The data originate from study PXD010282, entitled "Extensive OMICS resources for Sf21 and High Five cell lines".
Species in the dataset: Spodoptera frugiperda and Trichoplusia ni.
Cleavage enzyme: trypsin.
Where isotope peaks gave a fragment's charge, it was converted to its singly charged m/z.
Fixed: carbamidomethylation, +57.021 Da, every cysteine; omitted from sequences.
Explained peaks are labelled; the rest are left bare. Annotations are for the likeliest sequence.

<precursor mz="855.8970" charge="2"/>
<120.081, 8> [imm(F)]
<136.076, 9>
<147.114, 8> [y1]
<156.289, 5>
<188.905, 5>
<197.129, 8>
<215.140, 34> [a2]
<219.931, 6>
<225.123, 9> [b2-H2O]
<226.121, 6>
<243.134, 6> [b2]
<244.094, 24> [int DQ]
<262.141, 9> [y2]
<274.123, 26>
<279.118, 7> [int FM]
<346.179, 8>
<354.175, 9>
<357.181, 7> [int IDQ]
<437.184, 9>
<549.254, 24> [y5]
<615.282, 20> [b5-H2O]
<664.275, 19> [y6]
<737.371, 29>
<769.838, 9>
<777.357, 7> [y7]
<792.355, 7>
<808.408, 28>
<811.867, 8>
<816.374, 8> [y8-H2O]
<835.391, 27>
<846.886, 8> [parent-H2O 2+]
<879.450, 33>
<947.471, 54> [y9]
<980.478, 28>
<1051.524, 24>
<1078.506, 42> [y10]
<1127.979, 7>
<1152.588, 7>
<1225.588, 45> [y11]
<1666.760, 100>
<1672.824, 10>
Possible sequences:
#1 EIDQFMLGLDGTEN(deam)K, 99%
Elemental formula: C73H115N17O28S | Calculated monoisotopic mass: 1709.7818 Da | Precursor error: -1.4 ppm | Matched intensity: 46%